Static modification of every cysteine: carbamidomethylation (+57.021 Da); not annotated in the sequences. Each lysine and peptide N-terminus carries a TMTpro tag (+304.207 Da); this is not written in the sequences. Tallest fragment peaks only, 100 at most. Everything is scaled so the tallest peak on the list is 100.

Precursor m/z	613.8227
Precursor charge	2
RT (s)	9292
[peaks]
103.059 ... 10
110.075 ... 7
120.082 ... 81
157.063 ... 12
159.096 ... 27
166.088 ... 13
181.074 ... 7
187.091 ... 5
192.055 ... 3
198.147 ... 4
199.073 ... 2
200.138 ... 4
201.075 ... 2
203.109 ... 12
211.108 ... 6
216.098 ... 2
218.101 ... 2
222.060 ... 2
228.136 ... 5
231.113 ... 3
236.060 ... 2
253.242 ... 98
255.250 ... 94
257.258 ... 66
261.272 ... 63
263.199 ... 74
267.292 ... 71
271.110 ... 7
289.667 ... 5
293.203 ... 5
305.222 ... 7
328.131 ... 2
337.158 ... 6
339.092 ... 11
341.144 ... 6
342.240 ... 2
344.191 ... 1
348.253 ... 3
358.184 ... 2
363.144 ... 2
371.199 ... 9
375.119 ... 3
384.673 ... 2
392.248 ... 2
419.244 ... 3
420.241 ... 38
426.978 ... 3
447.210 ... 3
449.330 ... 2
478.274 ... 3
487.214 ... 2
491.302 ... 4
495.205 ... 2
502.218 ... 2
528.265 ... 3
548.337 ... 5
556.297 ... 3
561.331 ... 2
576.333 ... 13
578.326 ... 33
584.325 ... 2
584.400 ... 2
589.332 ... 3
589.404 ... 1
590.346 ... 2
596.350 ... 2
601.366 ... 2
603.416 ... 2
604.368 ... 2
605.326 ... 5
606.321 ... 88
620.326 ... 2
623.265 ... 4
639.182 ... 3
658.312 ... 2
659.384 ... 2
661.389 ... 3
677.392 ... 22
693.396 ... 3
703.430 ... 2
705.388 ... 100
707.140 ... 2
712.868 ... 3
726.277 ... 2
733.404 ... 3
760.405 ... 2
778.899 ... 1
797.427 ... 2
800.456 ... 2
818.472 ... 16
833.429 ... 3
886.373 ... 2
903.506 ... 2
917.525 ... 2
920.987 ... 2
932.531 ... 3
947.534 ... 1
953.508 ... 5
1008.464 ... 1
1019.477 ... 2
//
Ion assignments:
imm(F)	120.082
y1	166.088
a1	392.248
b1	420.241
a2	578.326
b2	606.321
a3	677.392
b3	705.388
b4-18	800.456
b4	818.472
Proposed peptides:
- DWVLNEF - 95%
Chemical formula: C52[13C]7H84N10[15N]2O16 | Theoretical neutral mass: 1225.6304 Da | Precursor mass error: +0.4 ppm | Cleavages seen: 5 of 6 | Precursor neutral mass: 1225.631 Da | Termini: one end was not made by the enzyme | Stretches of unproven order: N5-E6

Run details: Organism: Cricetulus griseus. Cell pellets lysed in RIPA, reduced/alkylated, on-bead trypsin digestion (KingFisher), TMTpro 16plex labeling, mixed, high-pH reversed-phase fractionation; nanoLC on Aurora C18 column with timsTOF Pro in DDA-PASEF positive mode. Conditions of this sample: run type: fraction series; strain: CHO-K1 GS; material: cells; extract: tryptic peptides, high pH reversed-phase fraction; fraction: fraction 2. Digestion protease: trypsin. Acquisition was done on timsTOF Pro.